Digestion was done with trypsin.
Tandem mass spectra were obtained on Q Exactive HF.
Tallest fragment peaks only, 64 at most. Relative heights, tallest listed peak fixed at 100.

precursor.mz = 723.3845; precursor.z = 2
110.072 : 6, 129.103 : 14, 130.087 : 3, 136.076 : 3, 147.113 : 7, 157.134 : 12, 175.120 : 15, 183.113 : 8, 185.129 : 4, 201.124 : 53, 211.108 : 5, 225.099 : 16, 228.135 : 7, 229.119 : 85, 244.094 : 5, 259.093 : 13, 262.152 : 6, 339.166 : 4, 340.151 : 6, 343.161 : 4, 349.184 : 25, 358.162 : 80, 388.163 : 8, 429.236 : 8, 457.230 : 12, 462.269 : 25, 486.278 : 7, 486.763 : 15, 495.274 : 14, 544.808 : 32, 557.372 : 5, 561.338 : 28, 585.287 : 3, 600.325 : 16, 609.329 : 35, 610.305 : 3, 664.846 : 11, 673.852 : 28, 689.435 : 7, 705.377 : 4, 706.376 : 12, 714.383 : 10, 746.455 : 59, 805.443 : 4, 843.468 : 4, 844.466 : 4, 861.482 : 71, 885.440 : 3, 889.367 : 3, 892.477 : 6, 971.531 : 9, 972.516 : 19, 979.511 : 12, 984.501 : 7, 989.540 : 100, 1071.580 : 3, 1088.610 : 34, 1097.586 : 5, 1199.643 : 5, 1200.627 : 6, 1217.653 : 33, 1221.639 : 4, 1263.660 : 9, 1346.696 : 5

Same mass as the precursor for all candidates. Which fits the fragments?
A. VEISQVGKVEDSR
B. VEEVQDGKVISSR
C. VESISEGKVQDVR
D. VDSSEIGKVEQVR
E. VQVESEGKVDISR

VEEVQDGKVISSR, labeled B.

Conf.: 99%
Fragment matches: {"y1": 175.120, "a2": 201.124, "b2-18": 211.108, "int VQ": 228.135, "b2": 229.119, "int QD": 244.094, "int EE": 259.093, "y2": 262.152, "b3-18": 340.151, "int VQD": 343.161, "y3": 349.184, "b3": 358.162, "a4": 429.236, "b4": 457.230, "y4": 462.269, "y9-17^2": 486.763, "y9^2": 495.274, "y10^2": 544.808, "y5": 561.338, "b5": 585.287, "y11-18^2": 600.325, "y11^2": 609.329, "y12-18^2": 664.846, "y12^2": 673.852, "y6": 689.435, "prec-18^2": 714.383, "y7": 746.455, "y8-18": 843.468, "y8-18+i": 844.466, "y8": 861.482, "b8": 885.440, "y9-18": 971.531, "y9-17": 972.516, "b9": 984.501, "y9": 989.540, "y10-17": 1071.580, "y10": 1088.610, "b10": 1097.586, "y11-18": 1199.643, "y11-17": 1200.627, "y11": 1217.653, "y12": 1346.696}